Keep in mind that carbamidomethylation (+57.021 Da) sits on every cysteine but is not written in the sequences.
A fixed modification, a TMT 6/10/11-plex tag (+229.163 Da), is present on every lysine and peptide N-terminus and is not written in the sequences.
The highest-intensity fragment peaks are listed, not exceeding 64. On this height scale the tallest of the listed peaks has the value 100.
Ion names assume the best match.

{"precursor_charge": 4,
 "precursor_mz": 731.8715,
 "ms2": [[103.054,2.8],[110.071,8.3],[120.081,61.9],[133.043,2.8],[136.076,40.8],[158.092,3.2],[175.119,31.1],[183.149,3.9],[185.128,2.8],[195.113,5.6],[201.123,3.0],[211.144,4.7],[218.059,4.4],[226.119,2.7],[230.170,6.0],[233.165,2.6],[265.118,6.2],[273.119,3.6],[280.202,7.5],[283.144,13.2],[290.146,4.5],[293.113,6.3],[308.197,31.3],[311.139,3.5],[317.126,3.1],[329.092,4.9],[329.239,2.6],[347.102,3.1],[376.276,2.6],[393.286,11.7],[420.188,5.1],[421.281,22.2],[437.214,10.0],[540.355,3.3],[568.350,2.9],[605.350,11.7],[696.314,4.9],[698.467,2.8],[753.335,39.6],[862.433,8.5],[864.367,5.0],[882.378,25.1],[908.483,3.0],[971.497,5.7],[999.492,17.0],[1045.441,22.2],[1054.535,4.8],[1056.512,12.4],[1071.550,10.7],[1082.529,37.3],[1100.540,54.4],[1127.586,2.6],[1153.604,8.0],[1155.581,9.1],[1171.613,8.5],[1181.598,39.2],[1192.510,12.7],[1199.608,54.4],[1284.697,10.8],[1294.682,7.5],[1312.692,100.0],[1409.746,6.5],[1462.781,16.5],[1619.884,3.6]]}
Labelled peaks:
175.119  y1
290.146  y2
437.214  y3
696.314  y5
753.335  y6
882.378  y7
1045.441  y8
1192.510  y9
329.239  b1
605.350  b3
862.433  b5
999.492  b6
1100.540  b7
1199.608  b8
1312.692  b9
1409.746  b10
1619.884  b12
158.092  y1-NH3
273.119  y2-NH3
420.188  y3-NH3
864.367  y7-H2O
1082.529  b7-H2O
1181.598  b8-H2O
1294.682  b9-H2O
971.497  a6
1171.613  a8
1284.697  a9
183.149  int. IP-CO
195.113  int. PP
201.123  int. TV
211.144  int. IP
218.059  int. GC
265.118  int. YE-CO
283.144  int. FY-CO
293.113  int. YE
308.197  int. IPP
311.139  int. FY
317.126  int. GCV
329.092  int. EGC-H2O
347.102  int. EGC
421.281  int. IPPL
568.350  int. PPLLF
110.071  imm. H
120.081  imm. F
133.043  imm. C(cam)
136.076  imm. Y
230.170  intact tag
Best match: VFEPCHTVIPPLLFYEGCVFDR
Estimated probability: 0.99
Alternative assignments: none close
Modifications: only the fixed ones
Molecular formula: C134[13C]4H203N30[15N]O35S2
Backbone bonds with an ion: 17 of 21
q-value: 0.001
Order taken from the database: F2-E3, P4-C5, P11-L12, C18-V19

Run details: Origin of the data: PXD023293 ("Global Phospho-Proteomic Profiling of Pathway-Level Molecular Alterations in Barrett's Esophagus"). This one is from Homo sapiens. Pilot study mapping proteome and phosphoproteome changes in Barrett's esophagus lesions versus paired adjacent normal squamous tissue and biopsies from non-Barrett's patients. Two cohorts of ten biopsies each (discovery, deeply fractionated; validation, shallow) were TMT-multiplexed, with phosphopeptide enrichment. Experimental condition: material: esophageal biopsy; multiplexed: Barrett's esophagus, paired adjacent normal and non-Barrett's control biopsies. Protease used: trypsin. Acquisition was done on Q Exactive HF-X. The software merged each recognised isotope cluster into one peak at charge 1.